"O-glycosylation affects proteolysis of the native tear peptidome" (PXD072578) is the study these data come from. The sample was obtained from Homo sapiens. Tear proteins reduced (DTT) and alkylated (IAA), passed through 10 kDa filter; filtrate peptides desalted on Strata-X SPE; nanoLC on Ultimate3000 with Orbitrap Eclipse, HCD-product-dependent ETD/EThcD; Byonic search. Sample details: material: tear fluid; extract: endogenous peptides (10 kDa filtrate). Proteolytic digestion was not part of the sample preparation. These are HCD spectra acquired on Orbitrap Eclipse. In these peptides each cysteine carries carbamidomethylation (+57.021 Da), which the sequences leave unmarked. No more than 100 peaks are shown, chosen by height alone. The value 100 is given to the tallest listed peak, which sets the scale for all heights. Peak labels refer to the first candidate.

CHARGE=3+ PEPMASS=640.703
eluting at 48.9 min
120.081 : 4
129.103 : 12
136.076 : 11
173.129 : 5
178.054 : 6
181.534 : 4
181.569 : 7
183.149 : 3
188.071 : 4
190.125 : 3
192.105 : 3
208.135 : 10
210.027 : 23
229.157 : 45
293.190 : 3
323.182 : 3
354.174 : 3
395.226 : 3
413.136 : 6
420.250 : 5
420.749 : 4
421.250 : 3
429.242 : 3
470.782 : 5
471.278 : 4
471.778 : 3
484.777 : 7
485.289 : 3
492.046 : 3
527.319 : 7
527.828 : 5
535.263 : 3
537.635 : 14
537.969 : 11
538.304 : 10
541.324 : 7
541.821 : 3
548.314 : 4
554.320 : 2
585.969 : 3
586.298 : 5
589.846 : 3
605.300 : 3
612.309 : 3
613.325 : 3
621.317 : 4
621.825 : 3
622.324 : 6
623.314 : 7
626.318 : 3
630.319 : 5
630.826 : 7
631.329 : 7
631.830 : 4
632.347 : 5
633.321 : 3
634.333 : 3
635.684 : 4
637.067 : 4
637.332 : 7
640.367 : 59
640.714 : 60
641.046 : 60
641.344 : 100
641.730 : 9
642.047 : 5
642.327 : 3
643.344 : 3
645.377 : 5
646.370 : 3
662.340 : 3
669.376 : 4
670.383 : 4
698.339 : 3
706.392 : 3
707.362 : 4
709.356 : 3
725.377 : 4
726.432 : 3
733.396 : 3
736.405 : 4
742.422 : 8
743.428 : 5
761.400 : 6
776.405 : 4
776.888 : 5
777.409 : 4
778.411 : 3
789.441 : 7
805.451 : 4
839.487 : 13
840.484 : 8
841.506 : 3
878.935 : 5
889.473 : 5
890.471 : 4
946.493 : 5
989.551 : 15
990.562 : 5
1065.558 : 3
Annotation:
y4: 548.314
y5 +P: 645.377
y6 +P: 742.422
y7 +P: 839.487
y7(2+): 420.250
b8(2+): 484.777
b9(2+) +L: 541.324
b10(2+) +P: 589.846
b5-17: 669.376
b13-18(2+): 726.432
immonium Y: 136.076
y7(2+) isotope: 420.749
y7(2+) 2nd isotope: 421.250
b9(2+) isotope: 541.821
y6 isotope: 743.428
y7 isotope: 840.484
Proposed sequence: RRPYLPGQLPPPPLYR
Conf.: strong
Mods: none; Elemental formula: C91H142N26O20; Calculated monoisotopic mass: 1919.0894 Da; Intensity explained: 12%; Protein: Opiorphin prepropeptide (OPRPN, Q99935); Observed mass: 1919.087 Da